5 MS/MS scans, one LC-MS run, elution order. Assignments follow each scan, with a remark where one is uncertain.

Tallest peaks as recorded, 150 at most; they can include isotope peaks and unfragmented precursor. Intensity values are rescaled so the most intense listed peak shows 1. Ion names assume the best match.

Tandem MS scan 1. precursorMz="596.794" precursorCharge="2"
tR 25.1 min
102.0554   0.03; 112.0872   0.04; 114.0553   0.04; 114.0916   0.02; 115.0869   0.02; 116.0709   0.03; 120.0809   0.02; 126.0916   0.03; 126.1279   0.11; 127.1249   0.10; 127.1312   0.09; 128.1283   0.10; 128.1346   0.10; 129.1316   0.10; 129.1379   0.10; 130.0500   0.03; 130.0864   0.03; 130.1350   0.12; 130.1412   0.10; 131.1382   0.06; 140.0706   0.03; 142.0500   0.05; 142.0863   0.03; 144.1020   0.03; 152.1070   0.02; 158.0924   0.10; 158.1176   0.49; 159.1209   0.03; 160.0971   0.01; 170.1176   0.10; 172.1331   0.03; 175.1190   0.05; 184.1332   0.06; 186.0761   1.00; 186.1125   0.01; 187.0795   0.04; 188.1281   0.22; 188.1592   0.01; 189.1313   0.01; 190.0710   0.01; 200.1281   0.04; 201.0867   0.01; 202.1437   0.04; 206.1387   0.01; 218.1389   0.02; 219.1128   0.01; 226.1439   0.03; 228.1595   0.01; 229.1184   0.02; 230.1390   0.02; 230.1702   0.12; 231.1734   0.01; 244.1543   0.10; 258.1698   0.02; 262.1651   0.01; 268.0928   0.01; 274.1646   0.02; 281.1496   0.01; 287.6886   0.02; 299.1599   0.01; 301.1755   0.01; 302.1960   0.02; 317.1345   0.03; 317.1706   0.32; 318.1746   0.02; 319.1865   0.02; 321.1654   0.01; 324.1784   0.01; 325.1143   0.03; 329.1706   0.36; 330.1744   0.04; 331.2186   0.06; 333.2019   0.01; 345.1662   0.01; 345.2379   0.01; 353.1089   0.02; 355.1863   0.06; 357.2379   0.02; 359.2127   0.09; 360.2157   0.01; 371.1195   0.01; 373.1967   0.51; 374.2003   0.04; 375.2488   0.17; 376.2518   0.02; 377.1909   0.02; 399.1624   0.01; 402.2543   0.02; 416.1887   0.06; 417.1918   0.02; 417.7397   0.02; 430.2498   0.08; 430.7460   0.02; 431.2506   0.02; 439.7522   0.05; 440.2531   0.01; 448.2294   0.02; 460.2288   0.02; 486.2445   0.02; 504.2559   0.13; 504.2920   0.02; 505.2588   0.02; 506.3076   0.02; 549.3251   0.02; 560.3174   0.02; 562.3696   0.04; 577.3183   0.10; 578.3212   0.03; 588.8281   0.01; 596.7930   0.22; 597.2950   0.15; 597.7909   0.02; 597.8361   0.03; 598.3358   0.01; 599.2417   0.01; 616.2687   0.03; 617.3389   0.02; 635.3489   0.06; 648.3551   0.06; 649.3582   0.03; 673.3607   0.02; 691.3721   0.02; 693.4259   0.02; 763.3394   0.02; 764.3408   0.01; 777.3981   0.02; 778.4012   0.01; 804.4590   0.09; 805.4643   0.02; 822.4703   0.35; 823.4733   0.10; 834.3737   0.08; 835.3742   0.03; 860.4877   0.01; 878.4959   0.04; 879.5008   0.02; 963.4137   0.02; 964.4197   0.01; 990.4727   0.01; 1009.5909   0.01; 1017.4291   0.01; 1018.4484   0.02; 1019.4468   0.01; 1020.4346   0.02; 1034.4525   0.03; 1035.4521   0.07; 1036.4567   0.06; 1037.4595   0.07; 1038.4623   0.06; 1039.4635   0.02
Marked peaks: 175.12 (y1 +R), 416.19 (y4 +D(-18.01)SG), 616.27 (y6 +AE), 763.34 (y7 +F), 834.37 (y8 +A), 359.21 (b1 +(+229.16)-E), 430.25 (b2 +A), 577.32 (b3 +F), 648.36 (b4 +A), 777.40 (b5 +E), 158.09 (y1-17), 399.16 (y4-17), 599.24 (y6-17), 331.22 (a1), 402.25 (a2), 549.33 (a3), 596.79 (precursor^2), 102.06 (E immonium), 112.09 (R-17 immonium), 120.08 (F immonium), 230.17 (cleaved tag), 126.13 (reporter), 127.12 (reporter), 127.13 (reporter), 128.13 (reporter), 128.13 (reporter), 129.13 (reporter), 129.14 (reporter), 130.14 (reporter), 130.14 (reporter), 131.14 (reporter), 231.17 (cleaved tag+i), 360.22 (b1+i), 417.19 (y4+i), 431.25 (b2+i), 578.32 (b3+i), 597.30 (precursor^2+i), 597.79 (precursor^2+2i), 649.36 (b4+i), 764.34 (y7+i), 778.40 (b5+i), 835.37 (y8+i)
Sequences that fit: {"(+229.16)-EAFAED(-18.01)SGR": "unlikely", "(+229.16)-EAFAEDS(-18.01)GR": "unlikely"}
The doubt is over which residue is modified.

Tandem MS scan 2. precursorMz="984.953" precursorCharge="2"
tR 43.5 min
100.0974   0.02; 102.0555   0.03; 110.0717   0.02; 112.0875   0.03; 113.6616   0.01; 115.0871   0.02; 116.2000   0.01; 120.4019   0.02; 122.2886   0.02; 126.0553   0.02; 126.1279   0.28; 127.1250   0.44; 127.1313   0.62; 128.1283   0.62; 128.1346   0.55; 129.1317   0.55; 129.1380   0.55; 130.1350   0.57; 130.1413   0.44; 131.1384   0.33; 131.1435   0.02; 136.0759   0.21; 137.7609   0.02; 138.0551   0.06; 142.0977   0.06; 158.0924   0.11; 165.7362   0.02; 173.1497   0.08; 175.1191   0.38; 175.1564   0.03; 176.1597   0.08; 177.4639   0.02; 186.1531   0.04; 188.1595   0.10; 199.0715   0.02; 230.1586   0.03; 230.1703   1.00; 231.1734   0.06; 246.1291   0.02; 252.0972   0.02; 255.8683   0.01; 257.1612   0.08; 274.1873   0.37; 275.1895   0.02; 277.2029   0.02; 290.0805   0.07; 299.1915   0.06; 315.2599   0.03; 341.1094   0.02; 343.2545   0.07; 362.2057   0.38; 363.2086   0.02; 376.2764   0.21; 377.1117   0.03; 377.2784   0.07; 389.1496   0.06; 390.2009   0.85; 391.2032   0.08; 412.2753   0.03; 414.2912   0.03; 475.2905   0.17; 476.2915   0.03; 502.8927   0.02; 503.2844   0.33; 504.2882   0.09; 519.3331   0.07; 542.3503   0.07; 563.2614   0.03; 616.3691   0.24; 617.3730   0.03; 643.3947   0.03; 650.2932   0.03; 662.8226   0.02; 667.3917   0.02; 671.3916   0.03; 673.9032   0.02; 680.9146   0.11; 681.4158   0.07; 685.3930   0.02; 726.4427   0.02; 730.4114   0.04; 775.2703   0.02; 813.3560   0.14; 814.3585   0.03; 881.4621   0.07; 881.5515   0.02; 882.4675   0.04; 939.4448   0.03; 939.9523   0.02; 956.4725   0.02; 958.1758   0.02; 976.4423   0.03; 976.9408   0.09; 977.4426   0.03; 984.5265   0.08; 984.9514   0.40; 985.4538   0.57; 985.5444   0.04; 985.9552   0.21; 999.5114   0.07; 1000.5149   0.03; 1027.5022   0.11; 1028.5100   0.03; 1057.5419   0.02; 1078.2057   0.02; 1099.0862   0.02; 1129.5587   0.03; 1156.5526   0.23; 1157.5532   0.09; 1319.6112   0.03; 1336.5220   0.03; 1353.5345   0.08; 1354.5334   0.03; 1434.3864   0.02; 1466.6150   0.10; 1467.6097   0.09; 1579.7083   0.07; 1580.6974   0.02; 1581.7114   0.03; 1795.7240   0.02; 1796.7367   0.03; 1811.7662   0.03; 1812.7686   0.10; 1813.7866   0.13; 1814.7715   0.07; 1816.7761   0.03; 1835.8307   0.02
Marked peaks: 175.12 (y1 +R), 274.19 (y2 +V), 563.26 (y4 +C(+57.02)E), 650.29 (y5 +S), 813.36 (y6 +Y), 1353.53 (y11), 1466.62 (y12 +L), 1579.71 (y13 +L), 390.20 (b1 +(+229.16)-C(+57.02)), 503.28 (b2 +L), 616.37 (b3 +L), 730.41 (b4 +N), 956.47 (b6 +D(-18.01)E), 1027.50 (b7 +A), 1156.55 (b8 +E), 1319.61 (b9 +Y), 158.09 (y1-17), 257.16 (y2-17), 1336.52 (y11-17), 939.44 (b6-17), 362.21 (a1), 475.29 (a2), 999.51 (a7), 976.44 (precursor-17^2), 984.95 (precursor^2), 290.08 (int(C(+57.02)E)), 341.11 (int(ND(-18.01)E)), 377.11 (int(SC(+57.02)E)), 389.15 (int(C(+57.02)EV)), 102.06 (E immonium), 112.09 (R-17 immonium), 136.08 (Y immonium), 230.17 (cleaved tag), 126.13 (reporter), 127.13 (reporter), 127.13 (reporter), 128.13 (reporter), 128.13 (reporter), 129.13 (reporter), 129.14 (reporter), 130.14 (reporter), 130.14 (reporter), 131.14 (reporter), 131.14 (reporter), 231.17 (cleaved tag+i), 275.19 (y2+i), 363.21 (a1+i), 391.20 (b1+i), 476.29 (a2+i), 504.29 (b2+i), 617.37 (b3+i), 814.36 (y6+i), 985.45 (precursor^2+i), 985.96 (precursor^2+2i), 1000.51 (a7+i), 1028.51 (b7+i), 1157.55 (b8+i), 1354.53 (y11+i), 1467.61 (y12+i)
Sequences that fit: {"(+229.16)-C(+57.02)LLND(-18.01)EAEYSC(+57.02)EVR": "likely", "(+229.16)-C(+57.02)LLNDE(-18.01)AEYSC(+57.02)EVR": "unlikely"}
The doubt is over which residue is modified.
Source protein: Titin (Ttn, A2ASS6); Location: 14224-14237; Organism: Mus musculus

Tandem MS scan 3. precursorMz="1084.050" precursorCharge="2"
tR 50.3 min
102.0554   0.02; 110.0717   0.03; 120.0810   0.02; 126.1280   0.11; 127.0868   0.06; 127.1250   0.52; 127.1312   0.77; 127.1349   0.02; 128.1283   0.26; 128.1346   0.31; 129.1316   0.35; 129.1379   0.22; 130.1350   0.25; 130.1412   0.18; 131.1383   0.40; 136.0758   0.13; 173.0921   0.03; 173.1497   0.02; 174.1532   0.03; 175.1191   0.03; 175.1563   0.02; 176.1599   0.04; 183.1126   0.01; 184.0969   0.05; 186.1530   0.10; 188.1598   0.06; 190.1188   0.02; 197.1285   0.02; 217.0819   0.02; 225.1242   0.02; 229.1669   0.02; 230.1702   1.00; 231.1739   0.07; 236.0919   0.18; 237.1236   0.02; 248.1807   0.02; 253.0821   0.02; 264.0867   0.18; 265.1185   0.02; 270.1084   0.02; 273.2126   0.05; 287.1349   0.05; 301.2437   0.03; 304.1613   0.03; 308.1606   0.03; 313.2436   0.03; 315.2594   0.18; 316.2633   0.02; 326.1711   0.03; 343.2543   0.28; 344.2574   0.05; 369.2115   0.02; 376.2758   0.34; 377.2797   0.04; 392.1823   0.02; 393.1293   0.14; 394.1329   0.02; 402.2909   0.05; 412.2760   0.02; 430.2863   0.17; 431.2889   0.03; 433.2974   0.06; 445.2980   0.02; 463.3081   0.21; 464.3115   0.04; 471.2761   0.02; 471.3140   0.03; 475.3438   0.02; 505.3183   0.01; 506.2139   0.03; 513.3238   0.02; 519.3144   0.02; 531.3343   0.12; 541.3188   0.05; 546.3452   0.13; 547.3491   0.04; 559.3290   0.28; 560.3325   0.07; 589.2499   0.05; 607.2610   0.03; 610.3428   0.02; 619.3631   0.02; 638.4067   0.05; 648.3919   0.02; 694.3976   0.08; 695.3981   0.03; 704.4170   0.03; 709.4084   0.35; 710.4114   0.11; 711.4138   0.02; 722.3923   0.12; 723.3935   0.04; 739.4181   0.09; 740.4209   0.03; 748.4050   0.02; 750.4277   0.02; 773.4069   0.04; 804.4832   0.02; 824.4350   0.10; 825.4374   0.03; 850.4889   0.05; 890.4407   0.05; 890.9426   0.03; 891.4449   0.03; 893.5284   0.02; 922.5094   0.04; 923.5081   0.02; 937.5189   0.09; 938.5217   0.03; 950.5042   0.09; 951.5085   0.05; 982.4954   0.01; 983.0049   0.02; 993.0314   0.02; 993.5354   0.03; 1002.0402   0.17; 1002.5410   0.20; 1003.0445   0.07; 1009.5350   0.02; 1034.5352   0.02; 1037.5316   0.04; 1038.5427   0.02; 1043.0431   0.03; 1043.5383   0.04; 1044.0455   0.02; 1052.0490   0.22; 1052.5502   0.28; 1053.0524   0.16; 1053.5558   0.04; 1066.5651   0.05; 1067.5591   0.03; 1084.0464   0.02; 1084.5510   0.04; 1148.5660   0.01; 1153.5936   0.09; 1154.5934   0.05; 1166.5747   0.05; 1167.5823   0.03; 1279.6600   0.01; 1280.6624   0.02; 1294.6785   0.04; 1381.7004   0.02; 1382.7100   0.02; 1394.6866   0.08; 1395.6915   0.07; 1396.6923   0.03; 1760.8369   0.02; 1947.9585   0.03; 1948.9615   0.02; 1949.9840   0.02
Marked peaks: 376.28 (y1 +K(+229.16)), 463.31 (y2 +S), 610.34 (y3 +M(+15.99)), 773.41 (y4 +Y), 343.25 (b1 +(+229.16)-L), 430.29 (b2 +S), 559.33 (b3 +E), 722.39 (b4 +Y), 950.50 (b5 +K(+100.02)), 1037.53 (b6 +S), 1166.57 (b7 +E), 1279.66 (b8 +L), 1394.69 (b9 +D), 445.30 (y2-18), 546.35 (y3-64), 709.41 (y4-64), 824.44 (y5-64), 937.52 (y6-64), 1066.57 (y7-64), 1153.59 (y8-64), 1381.70 (y9-64), 1760.84 (y12-64), 412.28 (b2-18), 541.32 (b3-18), 1148.57 (b7-18), 315.26 (a1), 402.29 (a2), 531.33 (a3), 694.40 (a4), 922.51 (a5), 1009.54 (a6), 1052.05 (precursor-64^2), 1084.05 (precursor^2), 392.18 (int(LDY)), 102.06 (E immonium), 136.08 (Y immonium), 230.17 (cleaved tag), 126.13 (reporter), 127.13 (reporter), 127.13 (reporter), 127.13 (reporter), 128.13 (reporter), 128.13 (reporter), 129.13 (reporter), 129.14 (reporter), 130.14 (reporter), 130.14 (reporter), 131.14 (reporter), 231.17 (cleaved tag+i), 316.26 (a1+i), 344.26 (b1+i), 377.28 (y1+i), 431.29 (b2+i), 464.31 (y2+i), 547.35 (y3-64+i), 560.33 (b3+i), 695.40 (a4+i), 710.41 (y4-64+i), 711.41 (y4-64+2i), 723.39 (b4+i), 825.44 (y5-64+i), 923.51 (a5+i), 938.52 (y6-64+i), 951.51 (b5+i), 1038.54 (b6+i), 1052.55 (precursor-64^2+i), 1053.05 (precursor-64^2+2i), 1053.56 (precursor-64^2+3i), 1067.56 (y7-64+i), 1084.55 (precursor^2+i), 1154.59 (y8-64+i), 1167.58 (b7+i), 1382.71 (y9-64+i), 1395.69 (b9+i), 1396.69 (b9+2i)
Sequences that fit: {"(+229.16)-LSEYK(+100.02)SELDYM(+15.99)SK(+229.16)": "probable"}
Source protein: Titin (Ttn, A2ASS6); Location: 34004-34016; Organism: Mus musculus

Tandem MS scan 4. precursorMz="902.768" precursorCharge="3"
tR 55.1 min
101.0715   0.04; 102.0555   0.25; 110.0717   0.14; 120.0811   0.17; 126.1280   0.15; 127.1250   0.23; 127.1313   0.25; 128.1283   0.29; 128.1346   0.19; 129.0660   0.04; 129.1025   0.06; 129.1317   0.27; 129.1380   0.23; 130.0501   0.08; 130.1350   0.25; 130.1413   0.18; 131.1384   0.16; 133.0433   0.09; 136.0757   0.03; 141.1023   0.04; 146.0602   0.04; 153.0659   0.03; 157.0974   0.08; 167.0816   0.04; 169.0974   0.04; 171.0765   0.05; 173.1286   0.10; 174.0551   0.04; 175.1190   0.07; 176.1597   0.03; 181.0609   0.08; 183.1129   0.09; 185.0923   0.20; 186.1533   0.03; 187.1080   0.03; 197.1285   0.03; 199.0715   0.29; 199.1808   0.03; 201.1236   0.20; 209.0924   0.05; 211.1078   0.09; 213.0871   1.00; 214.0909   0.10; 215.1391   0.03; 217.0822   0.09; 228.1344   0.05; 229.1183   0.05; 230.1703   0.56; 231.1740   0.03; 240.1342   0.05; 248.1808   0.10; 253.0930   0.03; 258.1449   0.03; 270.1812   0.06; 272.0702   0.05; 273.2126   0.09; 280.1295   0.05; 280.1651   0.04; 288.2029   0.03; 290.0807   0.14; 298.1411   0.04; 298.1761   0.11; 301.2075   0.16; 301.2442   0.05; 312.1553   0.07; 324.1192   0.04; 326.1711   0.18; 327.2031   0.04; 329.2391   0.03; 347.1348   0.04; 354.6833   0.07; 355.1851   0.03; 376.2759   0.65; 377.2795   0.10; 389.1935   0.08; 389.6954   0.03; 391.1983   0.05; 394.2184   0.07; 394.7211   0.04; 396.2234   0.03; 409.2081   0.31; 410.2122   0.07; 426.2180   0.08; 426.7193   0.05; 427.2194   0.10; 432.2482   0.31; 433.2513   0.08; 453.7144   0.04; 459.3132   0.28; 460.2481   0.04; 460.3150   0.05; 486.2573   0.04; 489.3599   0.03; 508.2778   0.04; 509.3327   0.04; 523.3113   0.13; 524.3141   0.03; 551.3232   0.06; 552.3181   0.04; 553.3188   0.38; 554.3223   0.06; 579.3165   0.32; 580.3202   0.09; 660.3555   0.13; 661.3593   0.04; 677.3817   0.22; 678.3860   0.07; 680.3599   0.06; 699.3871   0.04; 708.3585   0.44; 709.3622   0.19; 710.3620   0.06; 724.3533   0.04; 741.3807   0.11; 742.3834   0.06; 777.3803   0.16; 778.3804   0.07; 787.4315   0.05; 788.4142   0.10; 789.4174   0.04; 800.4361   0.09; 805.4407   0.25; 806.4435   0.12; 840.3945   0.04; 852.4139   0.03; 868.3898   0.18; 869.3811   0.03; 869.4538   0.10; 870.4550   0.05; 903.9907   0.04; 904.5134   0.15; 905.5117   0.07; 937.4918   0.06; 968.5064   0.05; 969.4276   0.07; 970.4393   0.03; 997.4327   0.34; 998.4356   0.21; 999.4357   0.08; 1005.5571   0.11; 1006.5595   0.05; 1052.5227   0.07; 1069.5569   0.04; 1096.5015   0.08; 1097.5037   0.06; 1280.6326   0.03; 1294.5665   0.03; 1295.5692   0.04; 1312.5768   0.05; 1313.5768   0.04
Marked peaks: 376.28 (y1 +K(+229.16)), 523.31 (y2 +M(+15.99)), 741.38 (y3 +W(+31.99)), 968.51 (y5 +VQ), 1069.56 (y6 +T), 301.21 (b1 +(+229.16)-A), 432.25 (b2 +M), 579.32 (b3 +F), 708.36 (b4 +E), 868.39 (b5 +C(+57.02)), 997.43 (b6 +E), 1096.50 (b7 +V), 1312.58 (b9 +SE), 459.31 (y2-64), 677.38 (y3-64), 724.35 (y3-17), 805.44 (y4-64), 852.41 (y4-17), 904.51 (y5-64), 1005.56 (y6-64), 1052.52 (y6-17), 1280.63 (y8-17), 1294.57 (b9-18), 273.21 (a1), 551.32 (a3), 680.36 (a4), 840.39 (a5), 326.17 (int(PDI)), 427.22 (int(PDIT)), 101.07 (Q immonium), 102.06 (E immonium), 120.08 (F immonium), 133.04 (C(cam) immonium), 230.17 (cleaved tag), 126.13 (reporter), 127.13 (reporter), 127.13 (reporter), 128.13 (reporter), 128.13 (reporter), 129.13 (reporter), 129.14 (reporter), 130.14 (reporter), 130.14 (reporter), 131.14 (reporter), 231.17 (cleaved tag+i), 377.28 (y1+i), 433.25 (b2+i), 460.32 (y2-64+i), 524.31 (y2+i), 580.32 (b3+i), 678.39 (y3-64+i), 709.36 (b4+i), 710.36 (b4+2i), 742.38 (y3+i), 806.44 (y4-64+i), 905.51 (y5-64+i), 998.44 (b6+i), 999.44 (b6+2i), 1006.56 (y6-64+i), 1097.50 (b7+i), 1295.57 (b9-18+i), 1313.58 (b9+i)
Sequences that fit: {"(+229.16)-AMFEC(+57.02)EVSEPDITVQW(+31.99)M(+15.99)K(+229.16)": "probable"}
Source protein: Titin (Ttn, A2ASS6); Location: 3081-3098; Organism: Mus musculus

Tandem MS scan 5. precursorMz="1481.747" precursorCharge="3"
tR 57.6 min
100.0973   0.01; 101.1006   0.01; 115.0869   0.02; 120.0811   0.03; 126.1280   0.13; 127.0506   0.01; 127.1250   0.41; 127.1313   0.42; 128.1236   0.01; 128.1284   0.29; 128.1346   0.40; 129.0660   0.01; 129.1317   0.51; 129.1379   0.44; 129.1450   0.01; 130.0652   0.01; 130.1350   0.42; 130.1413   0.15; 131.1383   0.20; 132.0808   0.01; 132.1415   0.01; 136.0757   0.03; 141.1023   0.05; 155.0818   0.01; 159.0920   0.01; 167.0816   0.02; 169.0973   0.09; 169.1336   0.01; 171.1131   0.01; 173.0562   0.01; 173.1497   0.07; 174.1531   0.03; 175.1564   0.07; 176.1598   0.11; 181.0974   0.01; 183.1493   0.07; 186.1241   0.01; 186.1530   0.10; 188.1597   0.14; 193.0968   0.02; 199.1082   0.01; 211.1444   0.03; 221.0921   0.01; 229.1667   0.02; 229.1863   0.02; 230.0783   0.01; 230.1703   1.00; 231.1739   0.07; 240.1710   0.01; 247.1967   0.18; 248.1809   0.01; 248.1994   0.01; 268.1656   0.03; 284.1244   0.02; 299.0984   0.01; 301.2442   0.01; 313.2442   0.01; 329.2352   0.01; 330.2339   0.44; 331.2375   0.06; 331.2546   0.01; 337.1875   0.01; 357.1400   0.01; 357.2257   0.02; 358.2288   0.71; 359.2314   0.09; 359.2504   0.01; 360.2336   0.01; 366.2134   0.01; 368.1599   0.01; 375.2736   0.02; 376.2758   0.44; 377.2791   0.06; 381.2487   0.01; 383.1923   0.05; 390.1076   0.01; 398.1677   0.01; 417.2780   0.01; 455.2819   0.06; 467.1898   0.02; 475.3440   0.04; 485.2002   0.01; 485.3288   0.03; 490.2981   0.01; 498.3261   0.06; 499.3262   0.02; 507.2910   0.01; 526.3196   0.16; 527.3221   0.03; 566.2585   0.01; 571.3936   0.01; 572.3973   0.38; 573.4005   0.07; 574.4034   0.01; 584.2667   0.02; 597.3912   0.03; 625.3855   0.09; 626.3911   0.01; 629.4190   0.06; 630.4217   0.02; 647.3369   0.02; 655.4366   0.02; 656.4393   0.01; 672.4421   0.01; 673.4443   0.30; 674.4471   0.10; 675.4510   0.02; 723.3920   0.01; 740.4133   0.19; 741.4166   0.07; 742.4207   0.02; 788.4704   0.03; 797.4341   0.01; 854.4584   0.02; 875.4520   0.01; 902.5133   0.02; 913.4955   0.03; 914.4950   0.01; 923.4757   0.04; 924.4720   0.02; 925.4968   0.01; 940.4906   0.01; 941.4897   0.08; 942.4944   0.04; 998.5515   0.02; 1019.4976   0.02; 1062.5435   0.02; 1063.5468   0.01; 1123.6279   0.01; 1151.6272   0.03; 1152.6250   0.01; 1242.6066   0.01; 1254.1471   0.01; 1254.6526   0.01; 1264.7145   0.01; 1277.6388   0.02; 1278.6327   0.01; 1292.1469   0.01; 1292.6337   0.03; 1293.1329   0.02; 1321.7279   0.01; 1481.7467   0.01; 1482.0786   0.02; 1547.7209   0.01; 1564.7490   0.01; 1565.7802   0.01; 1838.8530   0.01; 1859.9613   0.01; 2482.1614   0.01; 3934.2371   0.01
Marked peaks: 376.28 (y1 +K(+229.16)), 475.34 (y2 +V), 572.40 (y3 +P), 673.44 (y4 +T), 788.47 (y5 +D), 902.51 (y6 +N), 1062.54 (y7 +C(+57.02)), 1277.64 (y9 +SQ), 1564.75 (y11 +TW), 358.23 (b1 +(+229.16)-Q), 455.28 (b2 +P), 526.32 (b3 +A), 625.39 (b4 +V), 740.41 (b5 +D), 797.43 (b6 +G), 854.46 (b7 +G), 941.49 (b8 +S), 1151.63 (b10 +PI), 1264.71 (b11 +L), 1321.73 (b12 +G), 1859.96 (b16), 359.25 (y1-17), 655.44 (y4-18), 723.39 (b5-17), 923.48 (b8-18), 330.23 (a1), 498.33 (a3), 597.39 (a4), 913.50 (a8), 1123.63 (a10), 141.10 (int(PA-28)), 169.10 (int(PA)), 171.11 (int(AV)), 173.06 (int(DG)), 181.10 (int(TP-18)), 183.15 (int(PI-28)), 193.10 (int(GY-28)), 199.11 (int(TP)), 211.14 (int(PI)), 221.09 (int(GY)), 230.08 (int(ND)), 268.17 (int(PAV)), 368.16 (int(GYF)), 381.25 (int(PILG)), 383.19 (int(PAVD)), 390.11 (int(C(+57.02)ND)), 647.34 (int(K(+229.16)C(+57.02)E)), 120.08 (F immonium), 136.08 (Y immonium), 159.09 (W immonium), 230.17 (cleaved tag), 126.13 (reporter), 127.13 (reporter), 127.13 (reporter), 128.12 (reporter), 128.13 (reporter), 128.13 (reporter), 129.13 (reporter), 129.14 (reporter), 129.15 (reporter), 130.14 (reporter), 130.14 (reporter), 131.14 (reporter), 132.14 (reporter+i), 231.17 (cleaved tag+i), 331.24 (a1+i), 359.23 (b1+i), 360.23 (b1+2i), 377.28 (y1+i), 499.33 (a3+i), 527.32 (b3+i), 573.40 (y3+i), 574.40 (y3+2i), 626.39 (b4+i), 656.44 (y4-18+i), 674.45 (y4+i), 675.45 (y4+2i), 741.42 (b5+i), 742.42 (b5+2i), 914.50 (a8+i), 924.47 (b8-18+i), 942.49 (b8+i), 1063.55 (y7+i), 1152.63 (b10+i), 1278.63 (y9+i)
Sequences that fit: {"(+229.16)-QPAVDGGSPILGYFIDK(+229.16)C(+57.02)EVGTDTWSQC(+57.02)NDTPVK(+229.16) selected as M+1": "confident"}
Source protein: Myomesin-1 (Myom1, Q62234); Location: 512-545; Organism: Mus musculus

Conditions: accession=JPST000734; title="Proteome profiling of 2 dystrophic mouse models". Sample organism: Mus musculus. Experimental condition: strain: C57BL/6 background; material: tibialis anterior muscle; health: mixed: healthy and Duchenne muscular dystrophy models; time: 16 weeks of age; multiplexed genotypes: wild type, mdx, mdx52 (3 mice each); fraction: IEF fraction 19. enzyme=trypsin. The peptide ions were fragmented by HCD; the mass spectrometer was Q Exactive.